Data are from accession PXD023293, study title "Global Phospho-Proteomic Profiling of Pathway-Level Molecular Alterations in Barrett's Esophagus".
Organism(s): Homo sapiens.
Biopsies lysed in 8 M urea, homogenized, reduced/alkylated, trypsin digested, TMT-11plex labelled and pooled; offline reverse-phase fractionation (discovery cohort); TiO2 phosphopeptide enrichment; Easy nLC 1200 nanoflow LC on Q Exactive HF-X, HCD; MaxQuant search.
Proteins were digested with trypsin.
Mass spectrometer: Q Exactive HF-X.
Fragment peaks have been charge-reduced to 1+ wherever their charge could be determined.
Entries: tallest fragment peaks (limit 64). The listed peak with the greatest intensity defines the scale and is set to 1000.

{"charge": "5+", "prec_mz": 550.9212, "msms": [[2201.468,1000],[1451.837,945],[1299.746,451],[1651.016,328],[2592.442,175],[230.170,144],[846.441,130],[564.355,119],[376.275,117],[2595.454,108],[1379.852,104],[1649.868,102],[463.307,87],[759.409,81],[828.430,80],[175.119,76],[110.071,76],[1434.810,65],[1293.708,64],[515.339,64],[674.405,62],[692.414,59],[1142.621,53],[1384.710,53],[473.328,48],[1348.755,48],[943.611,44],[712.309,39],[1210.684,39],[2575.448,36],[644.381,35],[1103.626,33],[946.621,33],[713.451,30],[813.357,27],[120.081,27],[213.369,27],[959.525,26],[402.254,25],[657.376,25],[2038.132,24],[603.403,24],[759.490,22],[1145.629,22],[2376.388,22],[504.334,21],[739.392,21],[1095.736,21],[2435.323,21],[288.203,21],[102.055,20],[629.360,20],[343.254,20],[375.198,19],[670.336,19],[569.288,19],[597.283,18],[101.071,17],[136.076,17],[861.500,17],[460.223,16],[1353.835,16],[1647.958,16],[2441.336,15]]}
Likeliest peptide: [+229.1629]-EVVRHEK[+229.1629]DPVLEK[+229.1629]EAER, fairly confident, 90%
Elemental formula: C112[13C]12H207N30[15N]3O36 | Calculated mass: 2749.5695 Da | Share of listed intensity explained: 35% | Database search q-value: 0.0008 | Taxon: Homo sapiens | Neutral mass: 2749.570 Da | Order not shown by the fragments: E1-R4, H5-D8, P9-V10, L11-E12, K13-E14, A15-E16
Annotation: y1 +R = 175.12, y3 +AE = 375.20, y5 +K[+229.1629]E = 861.50, y7 +LE = 1103.63, y9 +PV = 1299.75, y13 = 2038.13, b4 = 713.45, b8 = 1451.84, b10 +PV = 1647.96, b14 = 2376.39, b8-NH3 = 1434.81, HEK[+229.1629]D internal = 739.39, immonium E = 102.06, immonium H = 110.07, intact tag = 230.17